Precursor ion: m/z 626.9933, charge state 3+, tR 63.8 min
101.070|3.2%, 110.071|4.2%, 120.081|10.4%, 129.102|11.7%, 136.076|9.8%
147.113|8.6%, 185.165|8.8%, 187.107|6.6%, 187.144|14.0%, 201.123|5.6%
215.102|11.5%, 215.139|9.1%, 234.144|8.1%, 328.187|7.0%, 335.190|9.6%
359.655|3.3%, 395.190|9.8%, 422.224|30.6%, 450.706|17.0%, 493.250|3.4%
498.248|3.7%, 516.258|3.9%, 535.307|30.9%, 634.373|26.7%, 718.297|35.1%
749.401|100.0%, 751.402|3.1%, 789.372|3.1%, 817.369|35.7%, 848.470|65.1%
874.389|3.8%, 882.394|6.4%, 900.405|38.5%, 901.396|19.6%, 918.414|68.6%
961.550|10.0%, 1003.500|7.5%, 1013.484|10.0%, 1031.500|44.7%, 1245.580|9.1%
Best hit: SSEREEVTLVDVISTSK, 99%
Precursor mass error: -0.1 ppm | Intensity explained: 91% | Backbone bonds with an ion: 11 of 16 | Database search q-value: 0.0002 | Source protein: Dynein axonemal heavy chain 7 (Dhc36C, A0A6H2EJG3) | Organism: Drosophila melanogaster | Residues whose order the peaks leave open: S1-E6
Fragment assignments: 749.401 [y7], 918.414 [b8], 848.470 [y8], 1031.500 [b9], 900.405 [b8-H2O], 817.369 [b7], 718.297 [b6], 535.307 [y5], 422.224 [y4], 634.373 [y6], 901.396 [b8-NH3], 450.706 [b8-H2O++], 187.144 [internal TL-CO], 129.102 [y1-H2O], 215.102 [internal VD], 1013.484 [b9-H2O], 961.550 [y9], 335.190 [y3], 215.139 [internal TL], 1245.580 [b11], 147.113 [y1], 234.144 [y2], 1003.500 [a9], 328.187 [internal LVD], 187.107 [internal VD-CO], 201.123 [internal VT], 516.258 [b9++], 359.655 [b6++], 789.372 [a7]

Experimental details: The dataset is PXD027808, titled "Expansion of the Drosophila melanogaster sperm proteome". Sample from Drosophila melanogaster. Sample conditions: strain: w1118; material: sperm from seminal vesicles; time: 7 days old; medium: cornmeal medium. The digestion used trypsin. Which instrument? Q Exactive.